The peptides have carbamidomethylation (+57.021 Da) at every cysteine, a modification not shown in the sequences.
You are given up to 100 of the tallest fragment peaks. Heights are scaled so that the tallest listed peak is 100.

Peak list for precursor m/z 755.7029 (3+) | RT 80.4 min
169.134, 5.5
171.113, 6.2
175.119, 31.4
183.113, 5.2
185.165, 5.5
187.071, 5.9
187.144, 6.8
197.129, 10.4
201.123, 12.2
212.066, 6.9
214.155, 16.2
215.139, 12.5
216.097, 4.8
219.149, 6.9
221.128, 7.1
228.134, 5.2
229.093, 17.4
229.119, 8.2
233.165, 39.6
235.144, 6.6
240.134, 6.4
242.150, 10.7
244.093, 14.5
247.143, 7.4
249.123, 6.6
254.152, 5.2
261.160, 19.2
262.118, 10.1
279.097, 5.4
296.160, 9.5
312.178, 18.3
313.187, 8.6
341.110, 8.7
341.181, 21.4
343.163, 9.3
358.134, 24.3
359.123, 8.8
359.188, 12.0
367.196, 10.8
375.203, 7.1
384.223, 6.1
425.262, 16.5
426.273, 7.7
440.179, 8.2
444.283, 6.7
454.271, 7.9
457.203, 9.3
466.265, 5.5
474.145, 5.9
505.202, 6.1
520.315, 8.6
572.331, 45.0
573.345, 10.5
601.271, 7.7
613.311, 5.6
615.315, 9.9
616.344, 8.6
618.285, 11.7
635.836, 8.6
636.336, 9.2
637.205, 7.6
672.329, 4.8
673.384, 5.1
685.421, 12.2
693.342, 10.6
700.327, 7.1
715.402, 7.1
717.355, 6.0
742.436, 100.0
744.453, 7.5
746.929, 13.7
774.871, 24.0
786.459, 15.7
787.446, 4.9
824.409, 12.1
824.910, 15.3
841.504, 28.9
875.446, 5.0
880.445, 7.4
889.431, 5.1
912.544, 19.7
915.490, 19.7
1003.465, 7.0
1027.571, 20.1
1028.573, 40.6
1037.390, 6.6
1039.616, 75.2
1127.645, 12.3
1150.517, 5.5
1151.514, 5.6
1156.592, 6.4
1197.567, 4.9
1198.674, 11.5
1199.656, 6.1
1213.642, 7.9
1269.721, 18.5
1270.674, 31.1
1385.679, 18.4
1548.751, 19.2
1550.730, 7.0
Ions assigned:
  175.119 y1 +R
  312.178 y2 +H
  425.262 y3 +L
  572.331 y4 +F
  685.421 y5 +I
  742.436 y6 +G
  841.504 y7 +V
  912.544 y8 +A
  1027.571 y9 +D
  1213.642 y11 +GE
  635.836 y12(2+) +G
  1385.679 y13 +D
  693.342 y13(2+)
  1548.751 y14 +Y
  774.871 y14(2+)
  824.409 y15(2+) +V
  261.160 b2 +IF
  375.203 b3 +N
  618.285 b5 +NE
  717.355 b6 +V
  601.271 b5-NH3
  700.327 b6-NH3
  233.165 a2
  171.113 internal AV
  187.071 internal GE
  201.123 internal EV-CO
  216.097 internal NE-CO
  228.134 internal AVG
  229.093 internal NN
  229.119 internal EV
  244.093 internal NE
  262.118 internal FN
  279.097 internal YD
  343.163 internal NEV
  358.134 internal NNE
  457.203 internal NNEV
  505.202 internal FNNE
  636.336 y12(2+) M+1
  824.910 y15(2+) M+1
Interpretation: IFNNEVYDGGEDAVGIFLHR
Certainty: firm
Modifications: none
Elemental formula: C102H149N27O32
Theoretical neutral mass: 2264.0862 Da
Precursor mass error: +0.3 ppm
Explained intensity: 51%
Backbone bonds with an ion: 16 of 19
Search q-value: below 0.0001
Taxon: Ectocarpus siliculosus
Observed mass: 2264.087 Da
Order not fixed by the main ion series: I1-F2, N4-E5, G10-E11

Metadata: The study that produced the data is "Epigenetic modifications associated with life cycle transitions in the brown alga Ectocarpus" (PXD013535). Sample origin: Ectocarpus siliculosus. Sample conditions: strain: Ec32; material: histones from isolated nuclei; extract: acid-extracted histones, SDS-PAGE gel band, protease digest. The proteins underwent trypsin digestion. Spectra were acquired by HCD fragmentation; the instrument was Q Exactive HF-X.